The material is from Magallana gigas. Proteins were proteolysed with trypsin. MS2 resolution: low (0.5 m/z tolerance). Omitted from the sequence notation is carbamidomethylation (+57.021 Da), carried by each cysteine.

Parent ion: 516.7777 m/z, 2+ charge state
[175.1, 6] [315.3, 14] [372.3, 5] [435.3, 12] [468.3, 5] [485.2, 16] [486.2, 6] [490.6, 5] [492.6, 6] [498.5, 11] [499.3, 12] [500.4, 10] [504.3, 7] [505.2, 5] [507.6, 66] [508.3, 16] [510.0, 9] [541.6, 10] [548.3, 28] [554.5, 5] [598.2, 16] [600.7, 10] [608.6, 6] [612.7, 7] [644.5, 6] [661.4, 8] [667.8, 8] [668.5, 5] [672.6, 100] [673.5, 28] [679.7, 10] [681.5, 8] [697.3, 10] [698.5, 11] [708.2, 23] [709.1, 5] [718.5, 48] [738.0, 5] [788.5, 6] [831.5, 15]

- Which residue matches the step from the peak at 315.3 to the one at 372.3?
  A gap of 57.0 fits glycine (G), residue mass 57.0.

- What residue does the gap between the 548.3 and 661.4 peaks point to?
  The residue matching the gap of 113.1 is leucine or isoleucine (L/I), residue mass 113.1.

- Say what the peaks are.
  175.1 -> y1 +R | 435.3 -> y3 +ME | 548.3 -> y4 +L | 661.4 -> y5 +I | 718.5 -> y6 +G | 831.5 -> y7 +L | 315.3 -> b3 +NSL | 372.3 -> b4 +G | 485.2 -> b5 +I | 644.5 -> y5-NH3 | 468.3 -> b5-NH3 | 507.6 -> p-H2O^2+ | 486.2 -> b5 isotope

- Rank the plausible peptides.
  1) NSLGILMER (99%)

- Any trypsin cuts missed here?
  No.